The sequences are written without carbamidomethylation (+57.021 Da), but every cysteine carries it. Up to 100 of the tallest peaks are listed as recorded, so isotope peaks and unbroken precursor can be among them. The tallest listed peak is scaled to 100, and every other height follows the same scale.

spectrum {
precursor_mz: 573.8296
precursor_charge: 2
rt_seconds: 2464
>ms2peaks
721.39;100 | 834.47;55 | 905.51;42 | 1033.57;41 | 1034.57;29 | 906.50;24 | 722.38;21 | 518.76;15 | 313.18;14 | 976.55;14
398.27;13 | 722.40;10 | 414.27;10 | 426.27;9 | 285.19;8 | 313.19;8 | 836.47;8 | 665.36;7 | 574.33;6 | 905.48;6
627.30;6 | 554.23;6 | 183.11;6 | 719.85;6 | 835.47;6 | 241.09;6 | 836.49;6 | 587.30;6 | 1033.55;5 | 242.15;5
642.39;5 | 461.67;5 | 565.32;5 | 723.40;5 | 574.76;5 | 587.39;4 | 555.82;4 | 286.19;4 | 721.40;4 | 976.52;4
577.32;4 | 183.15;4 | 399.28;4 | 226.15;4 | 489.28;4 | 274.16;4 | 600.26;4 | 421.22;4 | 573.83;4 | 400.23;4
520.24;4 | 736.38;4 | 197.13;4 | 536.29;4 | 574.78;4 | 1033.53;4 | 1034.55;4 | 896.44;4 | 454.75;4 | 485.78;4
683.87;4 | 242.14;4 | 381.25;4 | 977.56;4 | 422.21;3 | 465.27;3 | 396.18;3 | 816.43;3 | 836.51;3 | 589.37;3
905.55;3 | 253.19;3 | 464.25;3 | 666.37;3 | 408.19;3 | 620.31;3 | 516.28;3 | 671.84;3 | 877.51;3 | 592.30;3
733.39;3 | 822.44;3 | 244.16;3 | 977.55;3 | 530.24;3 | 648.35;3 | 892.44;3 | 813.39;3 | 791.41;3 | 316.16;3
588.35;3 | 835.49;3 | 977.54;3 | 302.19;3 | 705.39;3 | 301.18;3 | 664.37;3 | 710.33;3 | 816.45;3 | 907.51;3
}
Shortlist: {"IGAALGSYLGPK": "99%"}
Modifications: none | Precursor mass error: +0.2 ppm | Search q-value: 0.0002 | Organism: Candidatus Lokiarchaeum
Peak identities:
m/z 242.15: b3+
m/z 313.19: b4+
m/z 398.27: a5+
m/z 399.28: a5+ isotope
m/z 414.27: y4+
m/z 426.27: b5+
m/z 565.32: parent-NH3++
m/z 573.83: parent++
m/z 577.32: y5+
m/z 664.37: y6+
m/z 705.39: a8+
m/z 721.39: y7+
m/z 722.40: y7+ isotope
m/z 723.40: y7+ 2nd isotope
m/z 733.39: b8+
m/z 816.45: y8-H2O+
m/z 834.47: y8+
m/z 835.47: y8+ isotope
m/z 905.51: y9+
m/z 976.55: y10+
m/z 977.55: y10+ isotope
m/z 977.56: y10+ isotope
m/z 1033.57: y11+
m/z 1034.57: y11+ isotope

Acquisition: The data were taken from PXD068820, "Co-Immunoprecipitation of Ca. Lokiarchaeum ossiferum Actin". Taxon: Candidatus Lokiarchaeum ossiferum. Sample details: material: formaldehyde-crosslinked cell lysate; treatment: anti-Lokiactin antibody pull-down; extract: immunoprecipitation, on-bead digest. Enzymatic digestion was performed using trypsin. The instrument was timsTOF HT.